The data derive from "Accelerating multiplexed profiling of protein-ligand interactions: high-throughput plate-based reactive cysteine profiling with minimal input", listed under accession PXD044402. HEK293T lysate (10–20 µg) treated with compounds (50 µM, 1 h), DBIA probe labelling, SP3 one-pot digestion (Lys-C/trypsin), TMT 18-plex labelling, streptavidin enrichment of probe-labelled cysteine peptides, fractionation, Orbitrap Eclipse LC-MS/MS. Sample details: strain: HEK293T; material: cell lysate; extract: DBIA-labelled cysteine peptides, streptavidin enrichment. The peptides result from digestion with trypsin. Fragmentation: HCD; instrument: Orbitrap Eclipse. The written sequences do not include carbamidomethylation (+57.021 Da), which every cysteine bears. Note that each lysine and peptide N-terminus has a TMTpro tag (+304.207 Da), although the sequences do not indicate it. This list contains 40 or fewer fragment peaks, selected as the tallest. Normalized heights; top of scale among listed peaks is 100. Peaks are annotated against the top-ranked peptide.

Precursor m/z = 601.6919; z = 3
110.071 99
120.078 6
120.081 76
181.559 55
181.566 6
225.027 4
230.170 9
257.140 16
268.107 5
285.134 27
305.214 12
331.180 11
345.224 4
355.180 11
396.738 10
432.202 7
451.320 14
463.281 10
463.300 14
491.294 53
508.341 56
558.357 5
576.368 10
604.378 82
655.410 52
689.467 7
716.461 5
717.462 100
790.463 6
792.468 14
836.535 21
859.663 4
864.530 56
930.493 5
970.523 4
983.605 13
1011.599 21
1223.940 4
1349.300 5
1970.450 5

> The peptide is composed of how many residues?
It has 9 residues.

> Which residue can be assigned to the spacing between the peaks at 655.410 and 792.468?
The match is histidine (H): gap 137.058, residue mass 137.059.

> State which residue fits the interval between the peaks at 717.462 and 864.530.
The distance between the peaks is 147.068, which fits the residue mass of phenylalanine (F), 147.068.

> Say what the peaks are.
451.320 = y1 +K, 508.341 = y2 +G, 655.410 = y3 +F, 792.468 = y4 +H, 396.738 = y4++, 491.294 = b1 +W, 604.378 = b2 +L, 717.462 = b3 +L, 864.530 = b4 +F, 1011.599 = b5 +F, 463.300 = a1, 689.467 = a3, 836.535 = a4, 983.605 = a5, 257.140 = internal FH-CO, 285.134 = internal FH, 432.202 = internal FFH, 110.071 = Imm-H, 120.081 = Imm-F, 305.214 = tag ion

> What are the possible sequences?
{"WLLFFHFGK": "very strong"}